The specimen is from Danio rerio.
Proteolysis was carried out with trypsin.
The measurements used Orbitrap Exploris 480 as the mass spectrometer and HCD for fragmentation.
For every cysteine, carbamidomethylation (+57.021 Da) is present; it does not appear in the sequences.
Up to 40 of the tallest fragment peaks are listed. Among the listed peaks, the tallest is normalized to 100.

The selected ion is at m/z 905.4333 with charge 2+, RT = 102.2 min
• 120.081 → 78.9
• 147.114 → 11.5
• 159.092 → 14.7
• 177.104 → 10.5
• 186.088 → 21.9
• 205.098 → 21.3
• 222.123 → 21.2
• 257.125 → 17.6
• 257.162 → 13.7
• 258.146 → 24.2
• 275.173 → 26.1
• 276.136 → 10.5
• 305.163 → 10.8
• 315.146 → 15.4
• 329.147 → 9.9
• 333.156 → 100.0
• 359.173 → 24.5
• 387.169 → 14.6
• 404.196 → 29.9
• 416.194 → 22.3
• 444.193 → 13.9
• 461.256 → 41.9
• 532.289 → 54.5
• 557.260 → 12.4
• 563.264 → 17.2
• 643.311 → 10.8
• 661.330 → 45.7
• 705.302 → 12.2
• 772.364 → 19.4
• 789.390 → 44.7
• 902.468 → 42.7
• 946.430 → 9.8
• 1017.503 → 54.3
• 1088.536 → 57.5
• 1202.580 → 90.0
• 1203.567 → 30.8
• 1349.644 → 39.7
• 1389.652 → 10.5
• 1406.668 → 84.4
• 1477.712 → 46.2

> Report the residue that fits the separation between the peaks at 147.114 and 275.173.
A difference of 128.059 is observed; it matches glutamine (Q), residue mass 128.059.

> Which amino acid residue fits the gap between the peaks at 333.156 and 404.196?
The gap comes to 71.040. The residue that fits is alanine (A), residue mass 71.037.

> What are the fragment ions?
y1 at 147.114 | y2 at 275.173 | y3 at 461.256 | y4 at 532.289 | y5 at 661.330 | y6 at 789.390 | y7 at 902.468 | y8 at 1017.503 | y9 at 1088.536 | y10 at 1202.580 | y11 at 1349.644 | y12 at 1406.668 | y13 at 1477.712 | b2 at 205.098 | b3 at 333.156 | b4 at 404.196 | y2-H2O at 257.162 | y2-NH3 at 258.146 | y5-H2O at 643.311 | y6-NH3 at 772.364 | y12-NH3 at 1389.652 | b3-H2O at 315.146 | b4-NH3 at 387.169 | b5-NH3 at 444.193 | b7-NH3 at 705.302 | a2 at 177.104 | a3 at 305.163 | internal GQ at 186.088 | internal GQA at 257.125 | internal AGF at 276.136 | internal QEA at 329.147 | immonium F at 120.081 | immonium W at 159.092

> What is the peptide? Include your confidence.
FGQAGFNADIQEAWQK
Match confidence: confident, 99%

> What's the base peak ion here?
Identity of m/z 333.156: b3 - the first 3 residues (FGQ), charge 1+.

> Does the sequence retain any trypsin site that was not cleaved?
None were missed.

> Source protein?
Hemoglobin subunit beta-2 (ba2, Q90485), residues 119 to 134.

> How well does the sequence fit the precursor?
The calculated value is m/z 905.4314, and the resulting error is +2.1 ppm.